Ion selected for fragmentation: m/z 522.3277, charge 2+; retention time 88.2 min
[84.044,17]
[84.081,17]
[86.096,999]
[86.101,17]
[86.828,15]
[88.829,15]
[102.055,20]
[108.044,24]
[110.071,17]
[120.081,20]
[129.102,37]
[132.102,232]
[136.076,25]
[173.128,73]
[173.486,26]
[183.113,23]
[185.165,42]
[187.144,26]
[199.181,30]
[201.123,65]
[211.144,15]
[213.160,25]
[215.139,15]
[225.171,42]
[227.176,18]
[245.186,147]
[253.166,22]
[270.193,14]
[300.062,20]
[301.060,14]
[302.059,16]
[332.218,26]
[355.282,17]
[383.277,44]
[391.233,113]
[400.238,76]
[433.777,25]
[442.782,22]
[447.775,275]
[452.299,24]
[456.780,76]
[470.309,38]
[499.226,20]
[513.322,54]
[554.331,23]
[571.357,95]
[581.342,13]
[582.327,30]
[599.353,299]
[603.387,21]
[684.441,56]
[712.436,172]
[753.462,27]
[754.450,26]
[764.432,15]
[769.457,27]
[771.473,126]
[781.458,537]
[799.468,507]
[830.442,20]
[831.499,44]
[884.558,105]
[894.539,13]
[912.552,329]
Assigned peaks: 132.102 is y1; 245.186 is y2; 332.218 is y3; 270.193 is b2; 383.277 is b3; 470.309 is b4; 599.353 is b5; 712.436 is b6; 799.468 is b7; 400.238 is b7++; 912.552 is b8; 456.780 is b8++; 227.176 is y2-H2O; 253.166 is b2-NH3; 452.299 is b4-H2O; 581.342 is b5-H2O; 582.327 is b5-NH3; 781.458 is b7-H2O; 391.233 is b7-H2O++; 894.539 is b8-H2O; 447.775 is b8-H2O++; 355.282 is a3; 571.357 is a5; 684.441 is a6; 771.473 is a7; 884.558 is a8; 513.322 is p-H2O++; 173.128 is int. IS-CO; 183.113 is int. IS-H2O; 201.123 is int. IS; 84.044 is imm. E-H2O; 86.096 is imm. L/I; 102.055 is imm. E
Plausible peptides:
* RLISELSLL | 99%
Modifications: none
Formula: C47H86N12O14
Mass error: +2.1 ppm
Share of listed intensity explained: 86%
Bonds covered: 7 of 8
Organism: Homo sapiens
Residues whose order the peaks leave open: R1-L2

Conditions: The sample was sourced from Homo sapiens. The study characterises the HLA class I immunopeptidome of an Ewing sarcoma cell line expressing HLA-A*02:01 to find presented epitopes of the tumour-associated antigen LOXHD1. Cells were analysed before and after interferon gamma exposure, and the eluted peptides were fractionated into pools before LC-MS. Sample conditions: run type: fraction series; strain: SK-N-MC expressing HLA-A*02:01; material: cells; health: Ewing sarcoma; treatment: interferon gamma; dose: 100 IU/mL; time: 24 h; extract: HLA class I peptides (bb7.2 immunoprecipitation); fraction: 4. The experiment did not involve protease digestion of the sample. Measured on Orbitrap Fusion (HCD).